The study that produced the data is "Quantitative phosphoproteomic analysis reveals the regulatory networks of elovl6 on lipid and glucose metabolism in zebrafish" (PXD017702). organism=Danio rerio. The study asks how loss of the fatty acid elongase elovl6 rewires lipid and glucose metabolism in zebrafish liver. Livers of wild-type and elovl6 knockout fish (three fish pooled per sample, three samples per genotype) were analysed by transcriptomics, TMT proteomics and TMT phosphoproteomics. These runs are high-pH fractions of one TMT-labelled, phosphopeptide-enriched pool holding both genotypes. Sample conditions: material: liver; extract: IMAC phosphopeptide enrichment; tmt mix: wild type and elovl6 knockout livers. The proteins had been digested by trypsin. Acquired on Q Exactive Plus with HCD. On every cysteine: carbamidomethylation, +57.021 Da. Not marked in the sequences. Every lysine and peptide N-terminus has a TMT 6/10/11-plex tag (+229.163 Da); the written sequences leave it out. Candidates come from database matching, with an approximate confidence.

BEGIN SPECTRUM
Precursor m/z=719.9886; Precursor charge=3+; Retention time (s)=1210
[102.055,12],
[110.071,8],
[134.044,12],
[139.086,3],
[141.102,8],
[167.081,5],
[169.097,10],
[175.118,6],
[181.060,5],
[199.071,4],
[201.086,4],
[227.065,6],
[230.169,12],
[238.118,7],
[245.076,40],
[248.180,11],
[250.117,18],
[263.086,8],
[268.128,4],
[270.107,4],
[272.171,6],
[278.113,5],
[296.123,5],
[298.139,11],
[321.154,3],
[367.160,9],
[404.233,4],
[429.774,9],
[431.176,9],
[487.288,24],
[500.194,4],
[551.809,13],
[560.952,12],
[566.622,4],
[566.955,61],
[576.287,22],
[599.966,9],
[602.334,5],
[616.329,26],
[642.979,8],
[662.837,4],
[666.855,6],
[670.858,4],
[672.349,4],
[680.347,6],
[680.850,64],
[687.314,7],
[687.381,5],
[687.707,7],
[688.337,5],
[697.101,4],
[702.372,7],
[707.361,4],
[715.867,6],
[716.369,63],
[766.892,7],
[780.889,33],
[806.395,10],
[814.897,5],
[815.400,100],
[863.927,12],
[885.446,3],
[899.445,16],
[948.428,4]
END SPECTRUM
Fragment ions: [(134.044, "y1 +D"), (263.086, "y2 +E"), (431.176, "y4 +PA"), (404.233, "b2 +SS"), (429.774, "b4(2+) +PK"), (487.288, "b5(2+) +D"), (551.809, "b6(2+) +E"), (616.329, "b7(2+) +E"), (680.850, "b8(2+) +E"), (716.369, "b9(2+) +A"), (780.889, "b10(2+) +E"), (948.428, "b13(2+) +S(ph)PA"), (245.076, "y2-H2O"), (500.194, "y5-H3PO4"), (707.361, "b9-H2O(2+)"), (815.400, "b11-H3PO4(2+)"), (863.927, "b12-H3PO4(2+)"), (899.445, "b13-H3PO4(2+)"), (141.102, "int. PA-CO"), (169.097, "int. PA"), (201.086, "int. EA"), (298.139, "int. PAE"), (602.334, "int. KDE"), (102.055, "E immonium"), (230.169, "tag ion")]
Best hit: SSPKDEEEAES(ph)PAED
Conf.: 99%
Modifications: phosphorylation on S11
Error: +1.6 ppm
Share of listed intensity explained: 62%
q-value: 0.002
Protein match: Nuclear casein kinase and cyclin-dependent kinase substrate 1 (nucks1a, Q66I37)
Protein positions: 248-262
Species: Danio rerio
Measured neutral mass: 2156.944 Da
Peptide ends: one end was not made by the enzyme
Order taken from the database: S1-S2, P3-K4, P12-A13